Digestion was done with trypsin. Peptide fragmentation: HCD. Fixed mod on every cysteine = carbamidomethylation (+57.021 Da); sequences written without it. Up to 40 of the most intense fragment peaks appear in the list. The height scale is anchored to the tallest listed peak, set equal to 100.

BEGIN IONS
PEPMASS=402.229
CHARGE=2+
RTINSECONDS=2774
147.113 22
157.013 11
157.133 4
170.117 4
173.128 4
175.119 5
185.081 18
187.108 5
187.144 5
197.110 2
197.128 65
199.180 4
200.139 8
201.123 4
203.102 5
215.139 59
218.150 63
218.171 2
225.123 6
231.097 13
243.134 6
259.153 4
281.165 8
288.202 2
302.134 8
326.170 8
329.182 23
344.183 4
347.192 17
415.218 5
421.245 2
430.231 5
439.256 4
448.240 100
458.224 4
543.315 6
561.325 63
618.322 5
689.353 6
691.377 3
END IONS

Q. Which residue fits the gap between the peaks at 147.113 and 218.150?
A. Here the gap is 71.037, a match for alanine (A) with its residue mass of 71.037.

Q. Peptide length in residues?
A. 7 residues in total.

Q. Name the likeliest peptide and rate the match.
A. EIITEAK
Certainty: confident, 99%

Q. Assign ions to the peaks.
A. y1 (147.113) | y2-H2O (200.139) | y2-NH3 (201.123) | TE-CO internal (203.102) | a2 (215.139) | y2 (218.150) | b2-H2O (225.123) | TE internal (231.097) | b2 (243.134) | y5^2 (281.165) | TEA internal (302.134) | ITE-H2O internal (326.170) | y3-H2O (329.182) | ITE internal (344.183) | y3 (347.192) | ITEA internal (415.218) | y4-H2O (430.231) | b4-H2O (439.256) | y4 (448.240) | y5-H2O (543.315) | y5 (561.325)

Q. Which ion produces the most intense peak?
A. The ion observed at m/z 448.240 is y4. It represents the last 4 residues (TEAK), charge 1+.

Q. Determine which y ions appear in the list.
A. y1, y2, y3, y4 and y5.